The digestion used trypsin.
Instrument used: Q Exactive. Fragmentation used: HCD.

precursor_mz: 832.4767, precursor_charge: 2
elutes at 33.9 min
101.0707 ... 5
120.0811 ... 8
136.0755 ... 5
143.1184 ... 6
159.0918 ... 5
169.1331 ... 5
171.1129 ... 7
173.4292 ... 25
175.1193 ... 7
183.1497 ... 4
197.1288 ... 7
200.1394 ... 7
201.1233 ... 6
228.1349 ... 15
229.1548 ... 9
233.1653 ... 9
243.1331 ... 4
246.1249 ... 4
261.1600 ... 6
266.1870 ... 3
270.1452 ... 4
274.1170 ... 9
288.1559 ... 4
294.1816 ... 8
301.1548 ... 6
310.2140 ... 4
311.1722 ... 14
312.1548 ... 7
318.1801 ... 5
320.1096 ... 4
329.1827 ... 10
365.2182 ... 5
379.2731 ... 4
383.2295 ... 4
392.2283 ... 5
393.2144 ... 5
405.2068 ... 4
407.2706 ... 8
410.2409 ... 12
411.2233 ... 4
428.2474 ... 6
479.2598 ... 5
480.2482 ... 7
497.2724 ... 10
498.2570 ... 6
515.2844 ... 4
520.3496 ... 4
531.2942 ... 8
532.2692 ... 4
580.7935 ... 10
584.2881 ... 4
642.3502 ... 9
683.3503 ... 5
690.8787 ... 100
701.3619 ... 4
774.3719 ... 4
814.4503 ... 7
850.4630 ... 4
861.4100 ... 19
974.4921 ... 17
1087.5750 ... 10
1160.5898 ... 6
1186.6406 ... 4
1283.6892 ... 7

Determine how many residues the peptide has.
Number of residues: 15.

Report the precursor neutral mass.
That works out to 1662.939 Da: (m/z − 1.00728) × 2.

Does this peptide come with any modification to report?
Modifications to report: none.

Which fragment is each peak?
y12++ (690.88), y7 (861.41), y8 (974.49), int(LSQ-H2O) (311.17), int(LSQ) (329.18), y9 (1087.58), y11++ (642.35), int(PPV) (294.18), y4 (531.29), y1 (175.12), b2 (171.11), y11 (1283.69), a2 (143.12), imm. Q (101.07), y10 (1186.64), y6 (774.37), int(PPVIL) (520.35), int(PVI) (310.21), b3-H2O (266.19)

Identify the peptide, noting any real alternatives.
GLLPPVILSQDVQER, probability 99%

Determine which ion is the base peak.
Assignment for m/z 690.8787: y12++, i.e. the last 12 residues (PPVILSQDVQER), charge 2+.